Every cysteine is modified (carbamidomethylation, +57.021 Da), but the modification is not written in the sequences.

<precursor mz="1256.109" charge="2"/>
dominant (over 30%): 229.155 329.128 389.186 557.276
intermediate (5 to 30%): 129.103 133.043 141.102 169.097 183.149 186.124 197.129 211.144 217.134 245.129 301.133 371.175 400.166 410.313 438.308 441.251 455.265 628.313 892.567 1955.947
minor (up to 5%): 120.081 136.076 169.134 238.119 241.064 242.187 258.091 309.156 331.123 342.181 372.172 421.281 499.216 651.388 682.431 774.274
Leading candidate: KIPVPFPLPDTNACDSMAPACPL, good
Bonds covered: 8 of 22; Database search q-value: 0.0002; Measured neutral mass: 2510.203 Da
Peak identities: 229.16 (y2+), 389.19 (y3+), 557.28 (y5+), 628.31 (y6+), 242.19 (b2+), 438.31 (b4+), 682.43 (b6+), 892.57 (b8+), 211.14 (y2-H2O+), 371.18 (y3-H2O+), 421.28 (b4-NH3+), 410.31 (a4+), 329.13 (PAC internal), 331.12 (DTN internal), 342.18 (PFP internal), 400.17 (APAC internal), 441.25 (PVPF internal), 455.27 (PFPL internal), 499.22 (PDTNA internal), 651.39 (PVPFPL internal), 120.08 (imm(F)), 133.04 (imm(C(cam)))

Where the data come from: The sample was sourced from Macrostomum lignano. Conditions of this sample: strain: DV1; material: tail tissue; extract: deglycosylated. The digestion used Lys-N. Instrument used: Q Exactive. Fragmentation used: HCD.